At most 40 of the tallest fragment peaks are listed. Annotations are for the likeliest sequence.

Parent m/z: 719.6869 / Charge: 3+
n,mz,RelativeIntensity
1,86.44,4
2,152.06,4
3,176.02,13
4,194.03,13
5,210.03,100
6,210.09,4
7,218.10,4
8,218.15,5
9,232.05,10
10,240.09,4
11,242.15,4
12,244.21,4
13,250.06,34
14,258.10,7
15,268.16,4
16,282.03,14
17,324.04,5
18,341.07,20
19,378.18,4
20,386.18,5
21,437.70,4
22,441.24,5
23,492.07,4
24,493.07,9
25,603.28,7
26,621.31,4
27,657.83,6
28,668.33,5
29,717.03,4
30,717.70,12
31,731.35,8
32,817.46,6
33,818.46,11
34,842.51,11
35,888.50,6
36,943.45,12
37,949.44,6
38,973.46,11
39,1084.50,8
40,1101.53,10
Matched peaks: 603.28 (y5); 731.35 (y6 +Q); 973.46 (y8 +EL); 1101.53 (y9 +Q); 943.45 (b9); 1084.50 (y9-17)
Call: AKQETDAQAIQELQQDNAR
How sure: 90%
Modified residues: none; Molecular formula: C87H145N29O35; Share of listed intensity explained: 13%; Bond coverage: 5 of 18; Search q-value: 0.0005; Source protein: Uncharacterized protein (CHLRE_03g177950v5, A0A2K3DXJ4); Residues: 208-226; Precursor neutral mass: 2156.039 Da; Order not shown by the fragments: A1-A9, E12-L13, Q15-R19

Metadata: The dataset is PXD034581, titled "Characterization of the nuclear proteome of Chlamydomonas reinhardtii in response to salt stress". Sampled organism(s): Chlamydomonas reinhardtii. The study examines how the green alga Chlamydomonas reinhardtii adapts to moderate salt stress, which raises neutral lipid content without slowing growth. Exponential-phase cultures were given 0.1 M NaCl or plain TAP medium for 24 hours, and the nuclear proteome was compared in three biological replicates per condition. Recorded for this sample: strain: CC-503 cw92 mt+; material: cells; extract: nuclear proteins; medium: TAP medium; time: 24 h. The proteins were cleaved with trypsin. Instrument of acquisition: maXis.